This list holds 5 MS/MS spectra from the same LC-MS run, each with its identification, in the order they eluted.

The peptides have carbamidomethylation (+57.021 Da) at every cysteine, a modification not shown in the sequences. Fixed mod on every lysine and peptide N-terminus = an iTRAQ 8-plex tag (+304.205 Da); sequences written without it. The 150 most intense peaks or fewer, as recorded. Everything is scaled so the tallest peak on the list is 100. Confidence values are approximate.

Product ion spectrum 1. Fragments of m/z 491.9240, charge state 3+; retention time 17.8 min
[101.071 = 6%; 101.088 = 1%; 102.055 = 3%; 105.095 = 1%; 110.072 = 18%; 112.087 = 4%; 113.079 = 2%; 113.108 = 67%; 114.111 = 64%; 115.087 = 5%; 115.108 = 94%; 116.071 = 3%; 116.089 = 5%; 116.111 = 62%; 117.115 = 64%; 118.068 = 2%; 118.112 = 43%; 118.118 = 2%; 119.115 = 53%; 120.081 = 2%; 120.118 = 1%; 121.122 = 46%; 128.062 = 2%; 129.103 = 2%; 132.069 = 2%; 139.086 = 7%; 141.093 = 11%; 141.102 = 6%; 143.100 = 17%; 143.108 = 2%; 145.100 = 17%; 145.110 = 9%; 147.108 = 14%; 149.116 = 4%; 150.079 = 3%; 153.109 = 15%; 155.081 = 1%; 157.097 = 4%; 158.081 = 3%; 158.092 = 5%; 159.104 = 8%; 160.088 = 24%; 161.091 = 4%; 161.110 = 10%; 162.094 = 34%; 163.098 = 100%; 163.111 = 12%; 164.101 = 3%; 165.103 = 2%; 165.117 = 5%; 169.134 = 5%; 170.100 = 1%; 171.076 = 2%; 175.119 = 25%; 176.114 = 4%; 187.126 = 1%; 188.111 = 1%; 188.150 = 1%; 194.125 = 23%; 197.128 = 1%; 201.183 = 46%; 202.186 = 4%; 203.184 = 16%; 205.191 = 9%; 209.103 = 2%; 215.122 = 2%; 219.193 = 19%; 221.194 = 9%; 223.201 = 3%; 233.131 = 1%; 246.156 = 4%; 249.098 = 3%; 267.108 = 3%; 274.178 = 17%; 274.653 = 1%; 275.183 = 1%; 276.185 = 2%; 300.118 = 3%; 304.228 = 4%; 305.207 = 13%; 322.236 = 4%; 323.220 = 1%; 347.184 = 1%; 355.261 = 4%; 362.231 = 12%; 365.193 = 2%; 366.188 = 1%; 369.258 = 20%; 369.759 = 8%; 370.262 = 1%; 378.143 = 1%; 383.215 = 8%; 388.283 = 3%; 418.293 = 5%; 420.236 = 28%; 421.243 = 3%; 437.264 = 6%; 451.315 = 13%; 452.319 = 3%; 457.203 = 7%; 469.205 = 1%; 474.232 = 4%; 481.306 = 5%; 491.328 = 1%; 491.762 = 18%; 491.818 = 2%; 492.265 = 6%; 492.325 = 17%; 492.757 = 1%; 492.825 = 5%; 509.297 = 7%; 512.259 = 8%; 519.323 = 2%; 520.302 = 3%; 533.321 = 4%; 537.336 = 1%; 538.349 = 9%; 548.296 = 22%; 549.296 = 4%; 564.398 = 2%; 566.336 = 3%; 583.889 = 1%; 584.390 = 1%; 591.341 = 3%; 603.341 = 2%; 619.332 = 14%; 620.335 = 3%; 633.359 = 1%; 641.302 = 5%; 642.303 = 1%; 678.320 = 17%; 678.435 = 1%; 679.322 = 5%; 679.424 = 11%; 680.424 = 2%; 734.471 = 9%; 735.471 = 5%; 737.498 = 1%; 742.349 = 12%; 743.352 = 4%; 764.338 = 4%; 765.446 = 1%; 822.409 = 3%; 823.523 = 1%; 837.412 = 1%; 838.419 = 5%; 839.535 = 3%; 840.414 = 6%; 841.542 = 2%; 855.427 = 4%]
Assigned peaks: 175.119 (y1 +R) | 246.156 (y2 +A) | 383.215 (y3 +H) | 512.259 (y4 +E) | 641.302 (y5 +E) | 742.349 (y6 +T) | 855.427 (y7 +L) | 420.236 (b1 +D) | 548.296 (b2 +Q) | 619.332 (b3 +A) | 158.092 (y1-17) | 366.188 (y3-17) | 837.412 (y7-18) | 838.419 (y7-17) | 520.302 (a2) | 591.341 (a3) | 101.071 (Imm-Q) | 102.055 (Imm-E) | 110.072 (Imm-H) | 112.087 (Imm-R-17) | 113.108 (tag reporter) | 114.111 (tag reporter) | 115.108 (tag reporter) | 116.111 (tag reporter) | 117.115 (tag reporter) | 118.112 (tag reporter) | 118.118 (tag reporter) | 119.115 (tag reporter) | 120.118 (tag reporter) | 121.122 (tag reporter) | 421.243 (b1 M+1) | 549.296 (b2 M+1) | 620.335 (b3 M+1) | 642.303 (y5 M+1) | 743.352 (y6 M+1)
Matches: {"DQALTEEHAR": "very high, 99%"}
Bond coverage: 9 of 9

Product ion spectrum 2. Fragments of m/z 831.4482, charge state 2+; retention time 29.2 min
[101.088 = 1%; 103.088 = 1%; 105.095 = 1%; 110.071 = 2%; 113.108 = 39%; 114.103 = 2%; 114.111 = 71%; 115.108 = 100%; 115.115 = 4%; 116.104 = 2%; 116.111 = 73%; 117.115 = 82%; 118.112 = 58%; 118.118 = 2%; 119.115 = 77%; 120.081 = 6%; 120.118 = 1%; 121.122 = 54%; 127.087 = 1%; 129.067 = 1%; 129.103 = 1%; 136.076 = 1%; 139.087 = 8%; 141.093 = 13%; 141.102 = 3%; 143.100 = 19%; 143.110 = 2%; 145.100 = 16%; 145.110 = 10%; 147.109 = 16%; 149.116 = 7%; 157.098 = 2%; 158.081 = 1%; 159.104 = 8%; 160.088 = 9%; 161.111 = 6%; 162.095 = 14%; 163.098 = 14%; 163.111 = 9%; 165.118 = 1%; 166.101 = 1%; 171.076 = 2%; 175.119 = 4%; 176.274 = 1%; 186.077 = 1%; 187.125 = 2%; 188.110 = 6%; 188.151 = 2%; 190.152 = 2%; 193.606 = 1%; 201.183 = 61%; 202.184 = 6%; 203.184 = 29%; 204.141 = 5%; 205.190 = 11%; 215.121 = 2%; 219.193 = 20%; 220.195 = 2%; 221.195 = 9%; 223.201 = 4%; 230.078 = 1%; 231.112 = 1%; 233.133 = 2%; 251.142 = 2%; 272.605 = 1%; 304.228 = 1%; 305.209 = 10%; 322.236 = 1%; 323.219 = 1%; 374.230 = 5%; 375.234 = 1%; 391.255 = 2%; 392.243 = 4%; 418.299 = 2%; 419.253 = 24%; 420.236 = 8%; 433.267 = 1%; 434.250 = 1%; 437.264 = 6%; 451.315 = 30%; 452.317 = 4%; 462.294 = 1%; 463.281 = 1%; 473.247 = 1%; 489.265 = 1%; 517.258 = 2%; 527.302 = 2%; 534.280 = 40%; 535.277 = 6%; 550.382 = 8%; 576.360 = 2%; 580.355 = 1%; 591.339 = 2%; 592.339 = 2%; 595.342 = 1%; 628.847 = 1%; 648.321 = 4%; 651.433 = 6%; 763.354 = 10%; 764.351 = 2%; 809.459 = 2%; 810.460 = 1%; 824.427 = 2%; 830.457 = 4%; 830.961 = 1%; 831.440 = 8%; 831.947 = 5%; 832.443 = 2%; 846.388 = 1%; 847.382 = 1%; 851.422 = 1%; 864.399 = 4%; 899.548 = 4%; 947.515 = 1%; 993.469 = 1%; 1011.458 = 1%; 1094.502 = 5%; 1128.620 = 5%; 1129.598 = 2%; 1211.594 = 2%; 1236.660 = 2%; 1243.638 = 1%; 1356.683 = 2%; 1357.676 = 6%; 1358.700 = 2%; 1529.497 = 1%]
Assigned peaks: 451.315 (y1 +K) | 550.382 (y2 +V) | 651.433 (y3 +T) | 899.548 (y5 +TF) | 1128.620 (y7 +ND) | 1243.638 (y8 +D) | 419.253 (b1 +N) | 534.280 (b2 +D) | 648.321 (b3 +N) | 763.354 (b4 +D) | 864.399 (b5 +T) | 1011.458 (b6 +F) | 1211.594 (b8 +TV) | 517.258 (b2-17) | 846.388 (b5-18) | 993.469 (b6-18) | 1094.502 (b7-18) | 391.255 (a1) | 305.209 (intact tag) | 113.108 (tag reporter) | 114.103 (tag reporter) | 114.111 (tag reporter) | 115.108 (tag reporter) | 115.115 (tag reporter) | 116.104 (tag reporter) | 116.111 (tag reporter) | 117.115 (tag reporter) | 118.112 (tag reporter) | 118.118 (tag reporter) | 119.115 (tag reporter) | 120.118 (tag reporter) | 121.122 (tag reporter) | 452.317 (y1 M+1) | 764.351 (b4 M+1)
Matches: {"NDNDTFTVK": "very high, 99%"}
Bond coverage: 8 of 8

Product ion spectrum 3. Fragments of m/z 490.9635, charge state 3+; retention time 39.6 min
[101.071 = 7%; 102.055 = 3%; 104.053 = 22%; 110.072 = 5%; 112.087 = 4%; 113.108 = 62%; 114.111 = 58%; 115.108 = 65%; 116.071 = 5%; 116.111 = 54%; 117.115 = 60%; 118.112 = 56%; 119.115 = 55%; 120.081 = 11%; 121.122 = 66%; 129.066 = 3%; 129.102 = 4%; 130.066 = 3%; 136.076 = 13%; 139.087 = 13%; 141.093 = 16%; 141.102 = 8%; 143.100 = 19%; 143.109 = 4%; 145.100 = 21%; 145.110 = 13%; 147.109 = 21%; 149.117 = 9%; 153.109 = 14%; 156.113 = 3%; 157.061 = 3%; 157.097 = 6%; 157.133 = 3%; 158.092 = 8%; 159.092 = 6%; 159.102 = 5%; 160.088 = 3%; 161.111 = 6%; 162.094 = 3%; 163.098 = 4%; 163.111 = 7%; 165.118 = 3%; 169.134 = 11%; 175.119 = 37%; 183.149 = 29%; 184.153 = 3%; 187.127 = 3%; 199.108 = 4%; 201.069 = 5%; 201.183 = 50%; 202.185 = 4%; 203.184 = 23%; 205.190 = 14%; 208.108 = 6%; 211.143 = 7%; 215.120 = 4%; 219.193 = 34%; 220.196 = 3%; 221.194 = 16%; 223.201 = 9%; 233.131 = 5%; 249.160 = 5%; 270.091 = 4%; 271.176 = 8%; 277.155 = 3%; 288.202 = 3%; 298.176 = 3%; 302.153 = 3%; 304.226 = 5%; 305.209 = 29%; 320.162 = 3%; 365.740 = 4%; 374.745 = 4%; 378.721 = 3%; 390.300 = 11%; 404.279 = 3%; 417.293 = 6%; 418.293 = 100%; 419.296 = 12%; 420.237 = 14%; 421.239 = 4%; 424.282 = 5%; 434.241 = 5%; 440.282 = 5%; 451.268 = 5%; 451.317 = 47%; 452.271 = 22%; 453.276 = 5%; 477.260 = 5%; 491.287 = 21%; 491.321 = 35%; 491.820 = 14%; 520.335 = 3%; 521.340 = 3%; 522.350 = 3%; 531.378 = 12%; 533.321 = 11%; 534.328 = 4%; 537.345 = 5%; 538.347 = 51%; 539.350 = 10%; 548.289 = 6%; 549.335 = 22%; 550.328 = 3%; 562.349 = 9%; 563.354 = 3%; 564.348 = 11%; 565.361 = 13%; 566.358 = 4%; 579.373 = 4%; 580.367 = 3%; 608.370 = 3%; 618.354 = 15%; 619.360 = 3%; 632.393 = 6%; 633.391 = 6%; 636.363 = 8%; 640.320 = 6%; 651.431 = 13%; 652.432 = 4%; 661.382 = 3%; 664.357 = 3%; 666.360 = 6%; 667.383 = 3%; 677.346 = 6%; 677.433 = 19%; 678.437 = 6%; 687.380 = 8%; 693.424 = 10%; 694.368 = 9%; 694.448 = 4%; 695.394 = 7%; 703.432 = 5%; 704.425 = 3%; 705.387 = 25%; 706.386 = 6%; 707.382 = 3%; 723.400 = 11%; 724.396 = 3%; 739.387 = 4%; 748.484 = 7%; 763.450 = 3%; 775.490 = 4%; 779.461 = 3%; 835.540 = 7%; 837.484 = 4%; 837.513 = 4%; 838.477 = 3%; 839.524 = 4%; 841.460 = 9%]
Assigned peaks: 451.317 (y1 +K) | 538.347 (y2 +S) | 651.431 (y3 +L) | 748.484 (y4 +P) | 374.745 (y4^2) | 418.293 (b1 +I) | 549.335 (b2 +M) | 636.363 (b3 +S) | 723.400 (b4 +S) | 520.335 (y2-18) | 365.740 (y4-18^2) | 618.354 (b3-18) | 705.387 (b4-18) | 390.300 (a1) | 521.340 (a2) | 608.370 (a3) | 298.176 (internal-SPL) | 104.053 (Imm-M) | 305.209 (intact tag) | 113.108 (tag reporter) | 114.111 (tag reporter) | 115.108 (tag reporter) | 116.111 (tag reporter) | 117.115 (tag reporter) | 118.112 (tag reporter) | 119.115 (tag reporter) | 121.122 (tag reporter) | 419.296 (b1 M+1) | 539.350 (y2 M+1) | 619.360 (b3-18 M+1) | 652.432 (y3 M+1) | 706.386 (b4-18 M+1) | 724.396 (b4 M+1)
Matches: {"IMSSPLSK": "very high, 99%"}
Bond coverage: 7 of 7

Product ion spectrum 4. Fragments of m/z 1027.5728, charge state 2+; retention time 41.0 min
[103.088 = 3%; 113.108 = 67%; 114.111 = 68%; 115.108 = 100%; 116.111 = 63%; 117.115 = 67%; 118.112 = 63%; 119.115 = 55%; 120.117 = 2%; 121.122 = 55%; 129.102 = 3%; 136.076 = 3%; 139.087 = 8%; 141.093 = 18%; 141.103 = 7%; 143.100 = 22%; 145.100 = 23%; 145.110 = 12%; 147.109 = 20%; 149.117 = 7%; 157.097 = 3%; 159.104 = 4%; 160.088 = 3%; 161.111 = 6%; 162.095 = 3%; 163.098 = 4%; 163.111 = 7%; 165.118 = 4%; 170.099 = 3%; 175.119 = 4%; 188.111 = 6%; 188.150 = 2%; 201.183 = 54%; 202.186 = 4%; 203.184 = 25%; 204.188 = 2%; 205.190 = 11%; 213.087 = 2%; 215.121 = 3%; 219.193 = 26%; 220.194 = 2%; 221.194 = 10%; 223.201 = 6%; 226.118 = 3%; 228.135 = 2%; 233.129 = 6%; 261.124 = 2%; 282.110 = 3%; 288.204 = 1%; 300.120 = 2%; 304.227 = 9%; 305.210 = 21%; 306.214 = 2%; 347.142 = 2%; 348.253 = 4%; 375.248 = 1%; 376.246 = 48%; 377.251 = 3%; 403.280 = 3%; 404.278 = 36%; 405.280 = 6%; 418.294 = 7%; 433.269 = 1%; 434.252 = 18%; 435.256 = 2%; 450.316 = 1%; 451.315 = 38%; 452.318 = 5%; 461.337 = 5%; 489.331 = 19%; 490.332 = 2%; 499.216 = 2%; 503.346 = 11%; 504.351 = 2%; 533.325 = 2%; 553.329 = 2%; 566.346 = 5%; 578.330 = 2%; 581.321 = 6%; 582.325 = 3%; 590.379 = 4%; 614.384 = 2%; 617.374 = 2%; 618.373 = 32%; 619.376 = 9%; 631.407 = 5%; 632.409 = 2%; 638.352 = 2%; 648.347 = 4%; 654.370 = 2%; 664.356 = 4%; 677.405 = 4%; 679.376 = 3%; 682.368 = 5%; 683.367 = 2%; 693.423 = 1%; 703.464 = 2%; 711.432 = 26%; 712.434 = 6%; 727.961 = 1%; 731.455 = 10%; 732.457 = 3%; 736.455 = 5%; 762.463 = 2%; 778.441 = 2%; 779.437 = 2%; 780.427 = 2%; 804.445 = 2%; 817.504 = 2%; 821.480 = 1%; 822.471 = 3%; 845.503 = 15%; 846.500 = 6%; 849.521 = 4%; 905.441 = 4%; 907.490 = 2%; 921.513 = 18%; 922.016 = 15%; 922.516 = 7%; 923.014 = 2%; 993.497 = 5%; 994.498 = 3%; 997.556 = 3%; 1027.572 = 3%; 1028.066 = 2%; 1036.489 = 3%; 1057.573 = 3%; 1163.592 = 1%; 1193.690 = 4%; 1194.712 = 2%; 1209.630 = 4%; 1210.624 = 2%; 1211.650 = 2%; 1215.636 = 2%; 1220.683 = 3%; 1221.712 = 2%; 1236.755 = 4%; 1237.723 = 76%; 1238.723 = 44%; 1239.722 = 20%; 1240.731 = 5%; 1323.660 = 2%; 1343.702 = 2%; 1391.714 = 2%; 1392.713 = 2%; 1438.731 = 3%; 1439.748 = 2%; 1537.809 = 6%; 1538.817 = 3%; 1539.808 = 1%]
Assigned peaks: 451.315 (y1 +K) | 614.384 (y2 +Y) | 711.432 (y3 +P) | 997.556 (y6 +SAQ) | 1209.630 (y8 +PD) | 1323.660 (y9 +N) | 376.246 (b1 +A) | 489.331 (b2 +I) | 618.373 (b3 +E) | 731.455 (b4 +I) | 845.503 (b5 +N) | 1057.573 (b7 +PD) | 1215.636 (b9 +SA) | 1343.702 (b10 +Q) | 693.423 (y3-18) | 821.480 (y4-18) | 822.471 (y4-17) | 348.253 (a1) | 461.337 (a2) | 590.379 (a3) | 703.464 (a4) | 817.504 (a5) | 1027.572 (precursor^2) | 136.076 (Imm-Y) | 305.210 (intact tag) | 113.108 (tag reporter) | 114.111 (tag reporter) | 115.108 (tag reporter) | 116.111 (tag reporter) | 117.115 (tag reporter) | 118.112 (tag reporter) | 119.115 (tag reporter) | 120.117 (tag reporter) | 121.122 (tag reporter) | 306.214 (intact tag M+1) | 377.251 (b1 M+1) | 452.318 (y1 M+1) | 490.332 (b2 M+1) | 619.376 (b3 M+1) | 712.434 (y3 M+1) | 732.457 (b4 M+1) | 846.500 (b5 M+1) | 1028.066 (precursor^2 M+1) | 1210.624 (y8 M+1)
Matches: {"AIEINPDSAQPYK": "very high, 99%"}
Bond coverage: 10 of 12

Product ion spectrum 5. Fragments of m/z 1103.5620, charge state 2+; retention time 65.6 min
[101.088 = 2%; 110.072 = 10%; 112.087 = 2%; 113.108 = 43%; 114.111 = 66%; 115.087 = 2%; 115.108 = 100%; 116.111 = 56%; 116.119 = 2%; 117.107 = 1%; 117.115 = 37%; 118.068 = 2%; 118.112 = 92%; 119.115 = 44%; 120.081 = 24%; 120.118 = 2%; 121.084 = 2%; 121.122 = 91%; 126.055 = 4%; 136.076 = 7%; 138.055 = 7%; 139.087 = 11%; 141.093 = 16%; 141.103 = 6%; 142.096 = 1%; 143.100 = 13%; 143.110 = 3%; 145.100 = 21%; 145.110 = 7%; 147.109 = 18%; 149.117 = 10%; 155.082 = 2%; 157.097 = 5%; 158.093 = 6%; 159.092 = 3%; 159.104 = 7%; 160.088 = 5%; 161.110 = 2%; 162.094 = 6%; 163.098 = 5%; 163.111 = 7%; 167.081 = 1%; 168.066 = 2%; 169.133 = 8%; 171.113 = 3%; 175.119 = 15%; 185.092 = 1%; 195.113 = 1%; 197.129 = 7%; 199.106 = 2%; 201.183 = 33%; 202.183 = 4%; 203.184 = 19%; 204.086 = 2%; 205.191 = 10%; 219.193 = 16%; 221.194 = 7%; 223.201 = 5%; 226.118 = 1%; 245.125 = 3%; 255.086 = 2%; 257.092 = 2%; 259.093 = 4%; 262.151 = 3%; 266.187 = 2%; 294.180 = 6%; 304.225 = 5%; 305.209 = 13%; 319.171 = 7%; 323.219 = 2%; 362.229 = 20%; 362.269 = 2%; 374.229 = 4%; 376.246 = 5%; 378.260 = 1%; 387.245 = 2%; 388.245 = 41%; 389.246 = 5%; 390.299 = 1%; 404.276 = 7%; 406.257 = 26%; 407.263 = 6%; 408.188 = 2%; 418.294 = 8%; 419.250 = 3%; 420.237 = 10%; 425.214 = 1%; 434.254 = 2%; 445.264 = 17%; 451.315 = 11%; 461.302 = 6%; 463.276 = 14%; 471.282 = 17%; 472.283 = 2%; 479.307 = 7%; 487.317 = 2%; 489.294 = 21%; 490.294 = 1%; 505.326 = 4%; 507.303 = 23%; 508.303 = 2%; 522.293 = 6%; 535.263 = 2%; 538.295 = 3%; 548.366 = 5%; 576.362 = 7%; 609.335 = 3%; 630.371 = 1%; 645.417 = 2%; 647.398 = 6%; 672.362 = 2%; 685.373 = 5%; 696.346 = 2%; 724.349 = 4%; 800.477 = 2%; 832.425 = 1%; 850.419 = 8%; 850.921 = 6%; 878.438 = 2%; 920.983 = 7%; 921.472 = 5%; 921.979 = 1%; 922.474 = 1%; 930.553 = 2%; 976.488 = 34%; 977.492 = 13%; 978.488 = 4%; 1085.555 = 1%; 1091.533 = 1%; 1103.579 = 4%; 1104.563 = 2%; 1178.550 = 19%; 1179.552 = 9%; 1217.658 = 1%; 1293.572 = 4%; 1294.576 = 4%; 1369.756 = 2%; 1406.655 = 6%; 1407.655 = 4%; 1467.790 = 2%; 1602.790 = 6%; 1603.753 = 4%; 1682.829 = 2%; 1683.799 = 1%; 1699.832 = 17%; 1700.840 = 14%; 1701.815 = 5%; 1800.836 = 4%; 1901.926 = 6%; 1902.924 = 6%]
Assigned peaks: 175.119 (y1 +R) | 262.151 (y2 +S) | 425.214 (y3 +Y) | 538.295 (y4 +L) | 685.373 (y5 +F) | 832.425 (y6 +F) | 976.488 (y8 +GS) | 1178.550 (y10 +SD) | 1293.572 (y11 +D) | 1406.655 (y12 +L) | 1602.790 (y14 +PV) | 1699.832 (y15 +P) | 850.419 (y15^2) | 406.257 (b1 +T) | 507.303 (b2 +T) | 800.477 (b5 +PPV) | 158.093 (y1-17) | 245.125 (y2-17) | 408.188 (y3-17) | 1682.829 (y15-17) | 489.294 (b2-18) | 378.260 (a1) | 479.307 (a2) | 576.362 (a3) | 294.180 (internal-PPV) | 407.263 (internal-PPVL) | 522.293 (internal-PPVLD) | 112.087 (Imm-R-17) | 136.076 (Imm-Y) | 113.108 (tag reporter) | 114.111 (tag reporter) | 115.108 (tag reporter) | 116.111 (tag reporter) | 116.119 (tag reporter) | 117.107 (tag reporter) | 117.115 (tag reporter) | 118.112 (tag reporter) | 119.115 (tag reporter) | 120.118 (tag reporter) | 121.122 (tag reporter) | 490.294 (b2-18 M+1) | 508.303 (b2 M+1) | 850.921 (y15^2 M+1) | 977.492 (y8 M+1) | 978.488 (y8 M+2) | 1179.552 (y10 M+1) | 1294.576 (y11 M+1) | 1407.655 (y12 M+1) | 1700.840 (y15 M+1)
Matches: {"TTPPVLDSDGSFFLYSR": "very high, 99%"}
Bond coverage: 13 of 16

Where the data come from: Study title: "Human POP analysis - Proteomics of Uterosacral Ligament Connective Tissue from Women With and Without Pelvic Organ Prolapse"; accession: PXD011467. organism=Homo sapiens. Sample conditions: material: uterosacral ligament connective tissue. The protein sample was treated with trypsin for digestion. Analysis was carried out on Q Exactive.